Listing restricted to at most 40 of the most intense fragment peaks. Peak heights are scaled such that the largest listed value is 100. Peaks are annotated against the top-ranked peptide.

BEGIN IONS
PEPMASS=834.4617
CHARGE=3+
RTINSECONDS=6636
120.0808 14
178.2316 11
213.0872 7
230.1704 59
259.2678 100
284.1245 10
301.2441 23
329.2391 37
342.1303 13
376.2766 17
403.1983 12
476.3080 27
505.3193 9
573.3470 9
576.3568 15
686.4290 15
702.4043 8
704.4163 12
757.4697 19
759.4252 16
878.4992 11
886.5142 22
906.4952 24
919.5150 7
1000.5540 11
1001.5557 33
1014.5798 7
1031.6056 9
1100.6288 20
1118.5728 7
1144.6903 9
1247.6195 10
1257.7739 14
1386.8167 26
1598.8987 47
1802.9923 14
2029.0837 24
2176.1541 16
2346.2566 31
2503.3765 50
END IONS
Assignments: 376.2766 y1 +K[TMT6plex] | 505.3193 y2 +E | 576.3568 y3 +A | 704.4163 y4 +Q | 573.3470 b3 +[TMT6plex]-LTE | 686.4290 b4 +L | 757.4697 b5 +A | 886.5142 b6 +E | 1000.5540 b7 +N | 230.1704 tag ion
Interpretation: [TMT6plex]-LTELAENVLQGWDVQAEK[TMT6plex]
Conf.: almost certain
Molecular formula: C106[13C]8H183N25[15N]2O35
Calculated mass: 2500.3579 Da
Matched intensity: 23%
Cleavages seen: 9 of 17
Protein match: Spore coat protein I (cotI, O34656)
Residues: 30-47
Organism: Bacillus subtilis
Stretches of unproven order: L1-E3, V8-V14

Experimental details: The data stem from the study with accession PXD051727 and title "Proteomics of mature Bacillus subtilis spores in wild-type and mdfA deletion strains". Material from Bacillus subtilis PY79 was analysed. Sample details: strain: PY79; material: mature spores; extract: high pH reversed-phase peptide fraction; fraction: 5. The enzyme used for digestion was trypsin. Spectra were acquired on Orbitrap Fusion.